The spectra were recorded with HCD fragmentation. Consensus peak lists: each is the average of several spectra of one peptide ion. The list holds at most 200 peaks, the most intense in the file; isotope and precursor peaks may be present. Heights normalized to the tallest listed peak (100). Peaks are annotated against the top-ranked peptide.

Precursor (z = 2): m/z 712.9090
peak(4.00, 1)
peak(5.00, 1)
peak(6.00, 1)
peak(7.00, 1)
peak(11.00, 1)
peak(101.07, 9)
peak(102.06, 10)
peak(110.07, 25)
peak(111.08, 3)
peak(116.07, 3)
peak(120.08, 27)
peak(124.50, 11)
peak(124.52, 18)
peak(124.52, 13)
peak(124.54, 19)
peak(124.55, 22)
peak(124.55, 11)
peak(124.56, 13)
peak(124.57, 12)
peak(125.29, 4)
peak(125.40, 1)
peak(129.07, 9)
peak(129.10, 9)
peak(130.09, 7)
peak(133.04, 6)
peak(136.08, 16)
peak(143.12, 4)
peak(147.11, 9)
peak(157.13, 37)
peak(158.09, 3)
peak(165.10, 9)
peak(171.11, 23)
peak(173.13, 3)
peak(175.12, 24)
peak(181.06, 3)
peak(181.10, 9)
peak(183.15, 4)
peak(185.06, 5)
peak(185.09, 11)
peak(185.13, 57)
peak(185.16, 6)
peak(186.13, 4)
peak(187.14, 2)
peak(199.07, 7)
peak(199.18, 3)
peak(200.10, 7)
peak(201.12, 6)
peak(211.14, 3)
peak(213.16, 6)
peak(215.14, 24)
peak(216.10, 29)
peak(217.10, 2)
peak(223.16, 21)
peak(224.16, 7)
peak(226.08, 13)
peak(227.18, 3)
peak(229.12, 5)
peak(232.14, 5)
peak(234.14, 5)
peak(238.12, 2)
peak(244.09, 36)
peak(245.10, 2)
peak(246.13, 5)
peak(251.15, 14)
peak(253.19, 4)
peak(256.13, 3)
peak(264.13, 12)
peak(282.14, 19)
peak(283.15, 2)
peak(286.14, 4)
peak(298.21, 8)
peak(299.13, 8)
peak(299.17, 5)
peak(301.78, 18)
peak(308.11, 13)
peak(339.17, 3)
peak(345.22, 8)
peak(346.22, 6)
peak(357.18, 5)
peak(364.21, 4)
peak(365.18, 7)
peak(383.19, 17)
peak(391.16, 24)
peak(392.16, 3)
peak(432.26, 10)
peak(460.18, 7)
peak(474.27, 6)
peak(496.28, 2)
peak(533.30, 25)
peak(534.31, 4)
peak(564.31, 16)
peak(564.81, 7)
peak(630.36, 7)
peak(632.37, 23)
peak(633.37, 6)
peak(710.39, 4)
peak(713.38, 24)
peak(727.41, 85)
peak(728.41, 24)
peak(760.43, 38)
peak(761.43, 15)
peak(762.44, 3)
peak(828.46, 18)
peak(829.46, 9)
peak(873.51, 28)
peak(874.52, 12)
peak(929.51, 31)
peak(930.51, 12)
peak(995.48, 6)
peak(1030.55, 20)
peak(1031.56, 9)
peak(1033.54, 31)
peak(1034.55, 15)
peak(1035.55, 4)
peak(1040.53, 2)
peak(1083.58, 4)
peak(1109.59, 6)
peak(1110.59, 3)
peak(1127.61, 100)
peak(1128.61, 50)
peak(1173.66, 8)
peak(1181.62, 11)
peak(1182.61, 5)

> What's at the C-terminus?
Arginine (R).

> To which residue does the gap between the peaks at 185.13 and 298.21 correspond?
The interval measures 113.08 and matches leucine or isoleucine (L/I), residue mass 113.08.

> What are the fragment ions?
- y1, 175.12
- y2, 232.14
- y3, 345.22
- y4, 474.27
- y6, 630.36
- y7, 727.41
- y7^2, 364.21
- y8, 828.46
- y9, 929.51
- y10, 1030.55
- y11, 1127.61
- y11^2, 564.31
- b2, 185.13
- b3, 298.21
- y1-NH3, 158.09
- y7-NH3, 710.39
- y11-H2O, 1109.59
- a2, 157.13
- int TPG-H2O, 238.12
- int TPG, 256.13
- int GVE, 286.14
- int TTPG, 357.18
- int PGVE, 383.19
- int PGVEI, 496.28
- imm E, 102.06
- b2 iso1, 186.13
- y11^2 iso1, 564.81
- y7 iso1, 728.41
- y8 iso1, 829.46
- y9 iso1, 930.51
- y10 iso1, 1031.56
- y11-H2O iso1, 1110.59
- y11 iso1, 1128.61

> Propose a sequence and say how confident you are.
ALIPTTTPGVEIGR
Estimated probability: 0.99

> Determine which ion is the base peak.
The ion y11 accounts for m/z 1127.61: the last 11 residues (PTTTPGVEIGR), charge 1+.

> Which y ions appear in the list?
y1, y2, y3, y4, y6, y7, y8, y9, y10 and y11.

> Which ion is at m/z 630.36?
At m/z 630.36: y6, corresponding to the last 6 residues (GVEIGR), charge 1+.

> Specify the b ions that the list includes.
b2 and b3.